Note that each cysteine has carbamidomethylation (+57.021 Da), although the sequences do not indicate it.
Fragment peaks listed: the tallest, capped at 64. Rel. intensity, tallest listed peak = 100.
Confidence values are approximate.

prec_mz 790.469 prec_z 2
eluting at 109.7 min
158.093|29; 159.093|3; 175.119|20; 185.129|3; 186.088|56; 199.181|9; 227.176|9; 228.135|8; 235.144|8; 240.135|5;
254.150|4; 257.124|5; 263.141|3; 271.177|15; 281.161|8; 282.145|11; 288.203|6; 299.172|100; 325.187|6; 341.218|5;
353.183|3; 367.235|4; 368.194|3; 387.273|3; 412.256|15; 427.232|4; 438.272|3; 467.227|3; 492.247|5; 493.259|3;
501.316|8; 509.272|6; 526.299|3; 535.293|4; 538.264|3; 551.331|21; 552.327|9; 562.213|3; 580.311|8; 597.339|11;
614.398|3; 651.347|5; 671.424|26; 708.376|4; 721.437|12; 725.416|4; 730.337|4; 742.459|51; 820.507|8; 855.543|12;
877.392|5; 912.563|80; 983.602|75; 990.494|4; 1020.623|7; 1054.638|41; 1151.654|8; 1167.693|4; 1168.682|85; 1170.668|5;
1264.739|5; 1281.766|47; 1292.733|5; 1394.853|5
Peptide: NALLNAAGIAGLNVLR (almost certain)
Modifications: none; Molecular formula: C69H122N22O20; Intensity explained: 84%; Bond coverage: 14 of 15; Source protein: 97 kDa heat shock protein (101745384, A0A8R2C6R9); Protein's organism: Bombyx mori
Annotated peaks:
158.093|29 a2; 159.093|3 ?; 175.119|20 y1; 185.129|3 int(AL); 186.088|56 b2; 199.181|9 int(LL-28); 227.176|9 int(LL); 228.135|8 int(LN); 235.144|8 ?; 240.135|5 ?;
254.150|4 ?; 257.124|5 int(NAA); 263.141|3 ?; 271.177|15 a3; 281.161|8 b3-18; 282.145|11 b3-17; 288.203|6 y2; 299.172|100 b3; 325.187|6 ?; 341.218|5 int(LLN);
353.183|3 ?; 367.235|4 ?; 368.194|3 ?; 387.273|3 y3; 412.256|15 b4; 427.232|4 ?; 438.272|3 ?; 467.227|3 ?; 492.247|5 ?; 493.259|3 ?;
501.316|8 y4; 509.272|6 b5-17; 526.299|3 b5; 535.293|4 ?; 538.264|3 ?; 551.331|21 ?; 552.327|9 ?; 562.213|3 ?; 580.311|8 b6-17; 597.339|11 b6;
614.398|3 y5; 651.347|5 b7-17; 671.424|26 y6; 708.376|4 b8-17; 721.437|12 ?; 725.416|4 ?; 730.337|4 ?; 742.459|51 y7; 820.507|8 ?; 855.543|12 y8;
877.392|5 ?; 912.563|80 y9; 983.602|75 y10; 990.494|4 ?; 1020.623|7 ?; 1054.638|41 y11; 1151.654|8 y12-17; 1167.693|4 ?; 1168.682|85 y12; 1170.668|5 ?;
1264.739|5 y13-17; 1281.766|47 y13; 1292.733|5 b14; 1394.853|5 y14

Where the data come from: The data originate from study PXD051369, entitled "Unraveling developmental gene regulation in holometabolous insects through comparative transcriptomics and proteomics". The sample was obtained from Bombyx mori. Experimental condition: material: whole animal; time: egg, freshly laid (white); stage: egg. Peptides were generated by digestion with trypsin. Spectra from Orbitrap Exploris 480, fragmentation method HCD.